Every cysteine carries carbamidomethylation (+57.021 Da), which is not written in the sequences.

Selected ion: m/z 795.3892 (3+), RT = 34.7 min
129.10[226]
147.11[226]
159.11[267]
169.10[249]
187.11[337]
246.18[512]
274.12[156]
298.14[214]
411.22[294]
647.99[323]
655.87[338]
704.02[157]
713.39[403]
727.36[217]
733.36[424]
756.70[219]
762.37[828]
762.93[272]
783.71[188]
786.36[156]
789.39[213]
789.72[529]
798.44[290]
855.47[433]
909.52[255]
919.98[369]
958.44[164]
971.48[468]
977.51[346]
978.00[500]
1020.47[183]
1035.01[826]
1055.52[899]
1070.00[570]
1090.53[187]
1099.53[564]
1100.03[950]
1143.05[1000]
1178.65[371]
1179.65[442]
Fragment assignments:
  1143.05 y20++
  1100.03 y19++ iso1
  762.37 y20+++
  1035.01 y18++
  1070.00 b19++
  1099.53 y19++
  789.72 precursor-NH3+++
  246.18 y2+
  978.00 y17++ iso1
  855.47 y15++
  733.36 y19+++
  713.39 y12++
  919.98 y16++
  977.51 y17++
  655.87 y11++
  187.11 b2+
  798.44 y14++
  762.93 y13++
  159.11 a2+
  169.10 b2-H2O+
  129.10 y1-H2O+
  147.11 y1+
  298.14 b3-H2O+
  789.39 precursor-H2O+++
  1090.53 y19-H2O++
Proposed sequence: VSEDDENAVDHSSERIILEVK
Est. probability: 99%
Next best: none in contention
Chemical formula: C99H162N28O40
Matched intensity: 71%
Precursor neutral mass: 2383.146 Da
Residues the ladder does not order: H11-E19

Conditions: Recorded for this sample: run type: standard. Ions fragmented via HCD. Source: synthetic peptides.